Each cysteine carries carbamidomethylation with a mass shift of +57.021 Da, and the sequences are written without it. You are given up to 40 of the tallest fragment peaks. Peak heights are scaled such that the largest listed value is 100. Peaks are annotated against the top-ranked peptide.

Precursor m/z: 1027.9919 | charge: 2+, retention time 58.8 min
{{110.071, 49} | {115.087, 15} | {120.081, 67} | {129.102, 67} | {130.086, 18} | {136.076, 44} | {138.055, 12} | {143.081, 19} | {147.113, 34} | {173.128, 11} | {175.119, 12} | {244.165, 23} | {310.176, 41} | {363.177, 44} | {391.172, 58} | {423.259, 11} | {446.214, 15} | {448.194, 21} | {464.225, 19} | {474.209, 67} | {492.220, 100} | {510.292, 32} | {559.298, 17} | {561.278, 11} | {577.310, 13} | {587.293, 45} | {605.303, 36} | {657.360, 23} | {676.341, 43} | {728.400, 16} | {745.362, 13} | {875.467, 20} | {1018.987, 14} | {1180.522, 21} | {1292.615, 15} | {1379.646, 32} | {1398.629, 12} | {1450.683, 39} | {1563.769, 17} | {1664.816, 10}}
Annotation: y1 +K at 147.113, y2 +Y at 310.176, y3 +L at 423.259, y4 +S at 510.292, y5 +F at 657.360, y6 +A at 728.400, y7 +F at 875.467, y11 at 1292.615, y12 +S at 1379.646, y13 +A at 1450.683, y14 +L at 1563.769, y15 +T at 1664.816, b4 at 391.172, b5 +T at 492.220, b6 +L at 605.303, b7 +A at 676.341, b12 at 1180.522, b14 +FA at 1398.629, y1-H2O at 129.102, y1-NH3 at 130.086, b5-H2O at 474.209, b6-H2O at 587.293, b8-H2O at 745.362, a4 at 363.177, a5 at 464.225, a6 at 577.310, precursor-H2O(2+) at 1018.987, imm(H) at 110.071, imm(F) at 120.081, imm(Y) at 136.076
Best match: VD[Dehydrated]GHTLASSNTDFAFSLYK [0.85]; else another sequence or form [0.15]
Mods: dehydration on D2 | Formula: C93H135N23O30 | Share of listed intensity explained: 87% | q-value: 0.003 | Order not shown by the fragments: V1-H4, S9-D12

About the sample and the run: The proteins had been digested by trypsin. The spectra were recorded on Q Exactive HF-X.